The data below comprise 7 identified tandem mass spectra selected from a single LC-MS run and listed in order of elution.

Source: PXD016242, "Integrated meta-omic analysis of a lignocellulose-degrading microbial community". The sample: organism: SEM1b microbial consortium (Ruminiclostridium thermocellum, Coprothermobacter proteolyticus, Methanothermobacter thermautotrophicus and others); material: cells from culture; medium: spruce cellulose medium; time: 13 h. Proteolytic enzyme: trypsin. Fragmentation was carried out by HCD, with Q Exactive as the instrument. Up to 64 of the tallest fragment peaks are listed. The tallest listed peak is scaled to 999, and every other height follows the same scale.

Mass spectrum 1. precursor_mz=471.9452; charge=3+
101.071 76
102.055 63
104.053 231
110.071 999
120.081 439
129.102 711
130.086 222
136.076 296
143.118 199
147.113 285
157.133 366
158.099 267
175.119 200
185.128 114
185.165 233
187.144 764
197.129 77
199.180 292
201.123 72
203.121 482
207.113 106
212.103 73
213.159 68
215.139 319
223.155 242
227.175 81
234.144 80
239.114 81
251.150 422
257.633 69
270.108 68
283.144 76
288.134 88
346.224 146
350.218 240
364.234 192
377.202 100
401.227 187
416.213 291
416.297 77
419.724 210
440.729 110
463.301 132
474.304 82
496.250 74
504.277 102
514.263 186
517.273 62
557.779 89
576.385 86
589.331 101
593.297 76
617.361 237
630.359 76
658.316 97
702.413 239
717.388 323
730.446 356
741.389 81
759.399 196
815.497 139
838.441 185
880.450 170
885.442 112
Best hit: VLHLIPNLHTEK (confidence 0.99)
Formula: C65H108N18O17
Species: Coprothermobacter proteolyticus
Order not shown by the fragments: V1-L2, N7-L8, T10-E11
Assignments:
101.071 76 none
102.055 63 imm(E)
104.053 231 none
110.071 999 imm(H)
120.081 439 none
129.102 711 y1-H2O
130.086 222 y1-NH3
136.076 296 none
143.118 199 none
147.113 285 y1
157.133 366 none
158.099 267 none
175.119 200 none
185.128 114 none
185.165 233 a2
187.144 764 none
197.129 77 none
199.180 292 none
201.123 72 none
203.121 482 none
207.113 106 none
212.103 73 none
213.159 68 b2
215.139 319 none
223.155 242 none
227.175 81 none
234.144 80 none
239.114 81 none
251.150 422 none
257.633 69 y4++
270.108 68 none
283.144 76 none
288.134 88 none
346.224 146 none
350.218 240 b3
364.234 192 LHL internal
377.202 100 y3
401.227 187 y10+++
416.213 291 none
416.297 77 none
419.724 210 y7++
440.729 110 none
463.301 132 b4
474.304 82 none
496.250 74 y4-H2O
504.277 102 none
514.263 186 y4
517.273 62 none
557.779 89 none
576.385 86 b5
589.331 101 none
593.297 76 none
617.361 237 none
630.359 76 none
658.316 97 none
702.413 239 none
717.388 323 none
730.446 356 none
741.389 81 y6
759.399 196 none
815.497 139 none
838.441 185 y7
880.450 170 none
885.442 112 none

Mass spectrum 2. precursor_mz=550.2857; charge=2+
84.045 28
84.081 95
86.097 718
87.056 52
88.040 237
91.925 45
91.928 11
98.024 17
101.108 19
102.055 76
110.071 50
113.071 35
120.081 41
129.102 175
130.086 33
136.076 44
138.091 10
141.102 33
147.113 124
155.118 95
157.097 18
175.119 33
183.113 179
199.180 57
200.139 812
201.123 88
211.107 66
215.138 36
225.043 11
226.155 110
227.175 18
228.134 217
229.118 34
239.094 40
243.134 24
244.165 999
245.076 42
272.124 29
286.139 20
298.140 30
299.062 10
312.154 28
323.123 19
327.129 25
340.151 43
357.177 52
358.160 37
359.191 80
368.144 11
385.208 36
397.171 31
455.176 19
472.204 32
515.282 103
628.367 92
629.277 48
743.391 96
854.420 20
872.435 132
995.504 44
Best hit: NLEDIGVDPK (confidence 0.99)
Formula: C47H78N12O18
Species: Acetivibrio thermocellus
Order not shown by the fragments: N1-L2, G6-V7
Assignments:
84.045 28 imm(E-H2O)
84.081 95 imm(K-NH3)
86.097 718 imm(L/I)
87.056 52 a1
88.040 237 imm(D)
91.925 45 none
91.928 11 none
98.024 17 none
101.108 19 imm(K)
102.055 76 imm(E)
110.071 50 none
113.071 35 none
120.081 41 none
129.102 175 y1-H2O
130.086 33 y1-NH3
136.076 44 none
138.091 10 none
141.102 33 none
147.113 124 y1
155.118 95 none
157.097 18 GV internal
175.119 33 none
183.113 179 none
199.180 57 none
200.139 812 a2
201.123 88 DI-CO internal
211.107 66 b2-NH3
215.138 36 LE-CO internal
225.043 11 none
226.155 110 y2-H2O
227.175 18 none
228.134 217 b2
229.118 34 DI internal
239.094 40 none
243.134 24 LE internal
244.165 999 y2
245.076 42 ED internal
272.124 29 GVD internal
286.139 20 DIG internal
298.140 30 none
299.062 10 none
312.154 28 VDP internal
323.123 19 none
327.129 25 none
340.151 43 b3-NH3
357.177 52 b3
358.160 37 LED internal
359.191 80 y3
368.144 11 none
385.208 36 DIGV internal
397.171 31 none
455.176 19 b4-NH3
472.204 32 b4
515.282 103 y5
628.367 92 y6
629.277 48 none
743.391 96 y7
854.420 20 y8-H2O
872.435 132 y8
995.504 44 none

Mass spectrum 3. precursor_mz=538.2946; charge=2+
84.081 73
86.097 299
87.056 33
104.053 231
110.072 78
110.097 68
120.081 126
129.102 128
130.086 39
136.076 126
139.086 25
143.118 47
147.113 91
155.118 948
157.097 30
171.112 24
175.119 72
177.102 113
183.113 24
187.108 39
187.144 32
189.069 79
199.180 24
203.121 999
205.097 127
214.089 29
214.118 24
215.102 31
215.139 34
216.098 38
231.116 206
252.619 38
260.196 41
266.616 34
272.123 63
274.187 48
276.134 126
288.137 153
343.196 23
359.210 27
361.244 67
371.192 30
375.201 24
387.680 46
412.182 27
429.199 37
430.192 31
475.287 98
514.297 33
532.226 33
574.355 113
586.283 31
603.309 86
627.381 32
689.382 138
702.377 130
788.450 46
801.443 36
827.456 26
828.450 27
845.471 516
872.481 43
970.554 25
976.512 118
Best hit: VMGVDVNTLK (confidence 0.99)
Formula: C46H82N12O15S
Species: Acetivibrio thermocellus
Order not shown by the fragments: none
Assignments:
84.081 73 imm(K-NH3)
86.097 299 imm(L/I)
87.056 33 imm(N)
104.053 231 imm(M)
110.072 78 none
110.097 68 none
120.081 126 none
129.102 128 y1-H2O
130.086 39 y1-NH3
136.076 126 none
139.086 25 none
143.118 47 none
147.113 91 y1
155.118 948 none
157.097 30 GV internal
171.112 24 none
175.119 72 none
177.102 113 none
183.113 24 none
187.108 39 VD-CO internal
187.144 32 TL-CO internal
189.069 79 MG internal
199.180 24 none
203.121 999 a2
205.097 127 none
214.089 29 none
214.118 24 VN internal
215.102 31 VD internal
215.139 34 TL internal
216.098 38 NT internal
231.116 206 b2
252.619 38 none
260.196 41 y2
266.616 34 none
272.123 63 GVD internal
274.187 48 none
276.134 126 none
288.137 153 b3
343.196 23 none
359.210 27 none
361.244 67 y3
371.192 30 GVDV internal
375.201 24 none
387.680 46 none
412.182 27 none
429.199 37 none
430.192 31 DVNT internal
475.287 98 y4
514.297 33 none
532.226 33 none
574.355 113 y5
586.283 31 none
603.309 86 none
627.381 32 none
689.382 138 y6
702.377 130 none
788.450 46 y7
801.443 36 none
827.456 26 y8-H2O
828.450 27 y8-NH3
845.471 516 y8
872.481 43 none
970.554 25 none
976.512 118 y9

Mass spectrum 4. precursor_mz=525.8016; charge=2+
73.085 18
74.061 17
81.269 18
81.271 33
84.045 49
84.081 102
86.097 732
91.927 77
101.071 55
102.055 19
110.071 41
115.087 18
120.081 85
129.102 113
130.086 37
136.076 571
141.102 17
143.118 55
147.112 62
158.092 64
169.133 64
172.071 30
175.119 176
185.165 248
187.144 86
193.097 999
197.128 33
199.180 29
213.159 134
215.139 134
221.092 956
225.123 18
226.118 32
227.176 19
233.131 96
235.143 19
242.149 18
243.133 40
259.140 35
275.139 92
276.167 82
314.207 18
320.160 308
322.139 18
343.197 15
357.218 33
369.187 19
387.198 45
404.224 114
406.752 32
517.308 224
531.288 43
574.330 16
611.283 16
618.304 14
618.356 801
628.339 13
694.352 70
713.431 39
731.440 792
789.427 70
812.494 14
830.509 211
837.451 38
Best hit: GYVLTLQTR (confidence 0.99)
Formula: C47H79N13O14
Order not shown by the fragments: G1-Y2
Assignments:
73.085 18 none
74.061 17 imm(T)
81.269 18 none
81.271 33 none
84.045 49 imm(Q-NH3)
84.081 102 none
86.097 732 imm(L/I)
91.927 77 none
101.071 55 imm(Q)
102.055 19 none
110.071 41 none
115.087 18 none
120.081 85 none
129.102 113 none
130.086 37 none
136.076 571 imm(Y)
141.102 17 none
143.118 55 none
147.112 62 none
158.092 64 y1-NH3
169.133 64 none
172.071 30 none
175.119 176 y1
185.165 248 VL-CO internal
187.144 86 LT-CO internal
193.097 999 a2
197.128 33 LT-H2O internal
199.180 29 none
213.159 134 VL internal
215.139 134 LT internal
221.092 956 b2
225.123 18 none
226.118 32 none
227.176 19 none
233.131 96 none
235.143 19 none
242.149 18 LQ internal
243.133 40 none
259.140 35 y2-NH3
275.139 92 none
276.167 82 y2
314.207 18 VLT internal
320.160 308 b3
322.139 18 none
343.197 15 TLQ internal
357.218 33 y6-H2O++
369.187 19 none
387.198 45 y3-NH3
404.224 114 y3
406.752 32 y7-H2O++
517.308 224 y4
531.288 43 none
574.330 16 none
611.283 16 none
618.304 14 none
618.356 801 y5
628.339 13 none
694.352 70 none
713.431 39 y6-H2O
731.440 792 y6
789.427 70 none
812.494 14 y7-H2O
830.509 211 y7
837.451 38 none

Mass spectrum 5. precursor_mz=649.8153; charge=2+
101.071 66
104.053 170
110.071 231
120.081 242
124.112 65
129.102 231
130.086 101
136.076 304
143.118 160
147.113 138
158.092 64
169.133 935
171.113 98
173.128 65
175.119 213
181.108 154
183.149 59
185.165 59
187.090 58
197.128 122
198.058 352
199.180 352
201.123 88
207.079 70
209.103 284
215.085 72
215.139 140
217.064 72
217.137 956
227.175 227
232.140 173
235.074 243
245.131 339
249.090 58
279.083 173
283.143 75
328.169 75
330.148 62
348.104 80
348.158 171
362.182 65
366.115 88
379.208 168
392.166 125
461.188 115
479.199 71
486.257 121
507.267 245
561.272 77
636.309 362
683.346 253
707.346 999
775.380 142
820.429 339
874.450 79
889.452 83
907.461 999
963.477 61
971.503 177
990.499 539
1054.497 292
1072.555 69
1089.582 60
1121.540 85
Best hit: IMM(+15.99)SLAEQFGR (confidence 0.99)
Formula: C55H91N15O17S2
Species: Coprothermobacter proteolyticus
Order not shown by the fragments: I1-M2
Assignments:
101.071 66 imm(Q)
104.053 170 imm(M)
110.071 231 none
120.081 242 imm(F)
124.112 65 none
129.102 231 none
130.086 101 none
136.076 304 none
143.118 160 none
147.113 138 none
158.092 64 y1-NH3
169.133 935 none
171.113 98 none
173.128 65 SL-CO internal
175.119 213 y1
181.108 154 none
183.149 59 none
185.165 59 none
187.090 58 none
197.128 122 none
198.058 352 none
199.180 352 none
201.123 88 SL internal
207.079 70 M(+15.99)S-CO internal
209.103 284 none
215.085 72 none
215.139 140 none
217.064 72 M(+15.99)S-H2O internal
217.137 956 a2
227.175 227 none
232.140 173 y2
235.074 243 M(+15.99)S internal
245.131 339 b2
249.090 58 none
279.083 173 MM(+15.99) internal
283.143 75 none
328.169 75 b3-CH4SO
330.148 62 M(+15.99)SL-H2O internal
348.104 80 MM(+15.99)S-H2O internal
348.158 171 M(+15.99)SL internal
362.182 65 y3-NH3
366.115 88 MM(+15.99)S internal
379.208 168 y3
392.166 125 b3
461.188 115 b4-H2O
479.199 71 b4
486.257 121 none
507.267 245 y4
561.272 77 none
636.309 362 y5
683.346 253 none
707.346 999 y6
775.380 142 none
820.429 339 y7
874.450 79 none
889.452 83 y8-H2O
907.461 999 y8
963.477 61 none
971.503 177 none
990.499 539 y9-CH4SO
1054.497 292 y9
1072.555 69 none
1089.582 60 none
1121.540 85 y10-CH4SO

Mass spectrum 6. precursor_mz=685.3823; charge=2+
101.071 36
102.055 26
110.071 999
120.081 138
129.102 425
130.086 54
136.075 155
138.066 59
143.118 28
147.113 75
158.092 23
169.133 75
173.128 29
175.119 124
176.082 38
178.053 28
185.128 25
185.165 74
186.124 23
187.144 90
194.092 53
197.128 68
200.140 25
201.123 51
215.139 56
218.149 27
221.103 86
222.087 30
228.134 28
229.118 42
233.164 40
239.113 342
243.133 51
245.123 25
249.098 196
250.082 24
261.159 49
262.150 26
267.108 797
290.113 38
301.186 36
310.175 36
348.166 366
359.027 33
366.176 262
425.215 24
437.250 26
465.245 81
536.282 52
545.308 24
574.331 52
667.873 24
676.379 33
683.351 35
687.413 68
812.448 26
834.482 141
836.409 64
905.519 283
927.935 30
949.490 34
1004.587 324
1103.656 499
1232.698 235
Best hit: HEVVAFINVVSR (confidence 0.99)
Formula: C62H100N18O17
Species: Coprothermobacter proteolyticus
Order not shown by the fragments: N8-V10
Assignments:
101.071 36 none
102.055 26 imm(E)
110.071 999 imm(H)
120.081 138 imm(F)
129.102 425 none
130.086 54 none
136.075 155 none
138.066 59 none
143.118 28 none
147.113 75 none
158.092 23 y1-NH3
169.133 75 none
173.128 29 none
175.119 124 y1
176.082 38 none
178.053 28 none
185.128 25 none
185.165 74 none
186.124 23 none
187.144 90 none
194.092 53 none
197.128 68 none
200.140 25 IN-CO internal
201.123 51 EV-CO internal
215.139 56 none
218.149 27 none
221.103 86 none
222.087 30 none
228.134 28 IN internal
229.118 42 EV internal
233.164 40 FI-CO internal
239.113 342 a2
243.133 51 none
245.123 25 y2-NH3
249.098 196 b2-H2O
250.082 24 none
261.159 49 FI internal
262.150 26 y2
267.108 797 b2
290.113 38 none
301.186 36 none
310.175 36 none
348.166 366 b3-H2O
359.027 33 none
366.176 262 b3
425.215 24 none
437.250 26 a4
465.245 81 b4
536.282 52 b5
545.308 24 none
574.331 52 y5
667.873 24 none
676.379 33 precursor-H2O++
683.351 35 b6
687.413 68 y6
812.448 26 none
834.482 141 y7
836.409 64 none
905.519 283 y8
927.935 30 none
949.490 34 none
1004.587 324 y9
1103.656 499 y10
1232.698 235 y11

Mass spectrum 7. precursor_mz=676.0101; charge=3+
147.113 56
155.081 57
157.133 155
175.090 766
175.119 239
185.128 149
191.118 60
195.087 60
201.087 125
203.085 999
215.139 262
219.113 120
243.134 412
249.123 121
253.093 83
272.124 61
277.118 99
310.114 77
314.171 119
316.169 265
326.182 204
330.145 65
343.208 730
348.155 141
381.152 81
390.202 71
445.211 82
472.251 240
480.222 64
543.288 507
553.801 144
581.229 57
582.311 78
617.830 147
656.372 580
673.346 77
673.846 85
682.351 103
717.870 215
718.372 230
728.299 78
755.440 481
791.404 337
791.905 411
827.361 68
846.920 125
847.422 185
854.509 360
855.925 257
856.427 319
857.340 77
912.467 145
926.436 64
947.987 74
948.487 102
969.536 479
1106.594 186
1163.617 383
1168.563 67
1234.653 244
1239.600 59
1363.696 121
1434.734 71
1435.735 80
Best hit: MAIEFAEAGHDVVLAEPAR (confidence 0.99)
Formula: C89H140N24O28S
Order not shown by the fragments: P17-A18
Assignments:
147.113 56 none
155.081 57 none
157.133 155 AI-CO internal
175.090 766 a2
175.119 239 y1
185.128 149 AI internal
191.118 60 FA-CO internal
195.087 60 GH internal
201.087 125 AE internal
203.085 999 b2
215.139 262 IE-CO internal
219.113 120 FA internal
243.134 412 IE internal
249.123 121 EF-CO internal
253.093 83 HD internal
272.124 61 AEA internal
277.118 99 EF internal
310.114 77 GHD internal
314.171 119 AIE internal
316.169 265 b3
326.182 204 y3-NH3
330.145 65 EFA-H2O internal
343.208 730 y3
348.155 141 EFA internal
381.152 81 AGHD internal
390.202 71 IEF internal
445.211 82 b4
472.251 240 y4
480.222 64 none
543.288 507 y5
553.801 144 y10++
581.229 57 none
582.311 78 y11++
617.830 147 y12++
656.372 580 y6
673.346 77 y13-H2O++
673.846 85 y13-H2O++ isotope
682.351 103 y13++
717.870 215 y14++
718.372 230 y14++ isotope
728.299 78 none
755.440 481 y7
791.404 337 y15++
791.905 411 y15++ isotope
827.361 68 none
846.920 125 y16-H2O++
847.422 185 y16-H2O++ isotope
854.509 360 y8
855.925 257 y16++
856.427 319 y16++ isotope
857.340 77 none
912.467 145 y17++
926.436 64 none
947.987 74 y18++
948.487 102 y18++ isotope
969.536 479 y9
1106.594 186 y10
1163.617 383 y11
1168.563 67 none
1234.653 244 y12
1239.600 59 none
1363.696 121 y13
1434.734 71 y14
1435.735 80 y14 isotope